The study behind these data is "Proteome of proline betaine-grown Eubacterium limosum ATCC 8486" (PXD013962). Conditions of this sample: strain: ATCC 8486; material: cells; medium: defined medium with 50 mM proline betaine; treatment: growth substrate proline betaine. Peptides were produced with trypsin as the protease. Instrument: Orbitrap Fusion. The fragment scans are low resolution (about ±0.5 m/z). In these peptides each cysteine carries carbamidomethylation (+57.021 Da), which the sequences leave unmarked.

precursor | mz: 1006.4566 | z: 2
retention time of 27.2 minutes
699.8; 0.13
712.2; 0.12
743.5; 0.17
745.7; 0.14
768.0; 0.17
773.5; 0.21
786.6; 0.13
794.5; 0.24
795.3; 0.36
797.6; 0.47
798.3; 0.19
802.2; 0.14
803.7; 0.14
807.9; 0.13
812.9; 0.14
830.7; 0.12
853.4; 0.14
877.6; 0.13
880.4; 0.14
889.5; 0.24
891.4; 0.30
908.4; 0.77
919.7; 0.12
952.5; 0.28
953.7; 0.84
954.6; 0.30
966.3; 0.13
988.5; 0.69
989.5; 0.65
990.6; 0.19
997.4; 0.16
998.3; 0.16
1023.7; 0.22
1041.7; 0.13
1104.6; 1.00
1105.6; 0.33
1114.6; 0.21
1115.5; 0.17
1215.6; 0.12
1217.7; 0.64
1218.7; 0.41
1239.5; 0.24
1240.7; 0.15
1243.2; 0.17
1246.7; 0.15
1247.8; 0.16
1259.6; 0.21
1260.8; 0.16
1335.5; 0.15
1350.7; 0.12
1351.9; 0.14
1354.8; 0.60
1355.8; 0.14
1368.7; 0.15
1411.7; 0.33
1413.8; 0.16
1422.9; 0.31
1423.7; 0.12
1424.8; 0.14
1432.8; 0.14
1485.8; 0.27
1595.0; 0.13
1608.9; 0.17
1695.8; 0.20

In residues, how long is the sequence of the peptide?
It has 18 residues.

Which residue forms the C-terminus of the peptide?
Lysine, written K.

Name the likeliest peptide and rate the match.
YAYEMHIDTDEANAAGLK
P(correct): 99%

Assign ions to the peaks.
743.5 y14^2+
773.5 y8
795.3 b6
807.9 y15^2+
880.4 a7 or y16-H2O^2+
889.5 y16^2+
908.4 b7
989.5 y10
990.6 y10 iso1
1104.6 y11
1105.6 y11 iso1
1217.7 y12
1218.7 y12 iso1
1239.5 b10
1240.7 b10 iso1
1354.8 y13
1355.8 y13 iso1
1368.7 b11
1485.8 y14
1695.8 b15

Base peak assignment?
The peak at m/z 1104.6 is assigned to y11, which represents the last 11 residues (DTDEANAAGLK), charge 1+.

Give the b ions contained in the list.
b6, b7, b10, b11 and b15.

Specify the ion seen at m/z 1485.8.
m/z 1485.8 is assigned as y14, that is, the last 14 residues (MHIDTDEANAAGLK), charge 1+.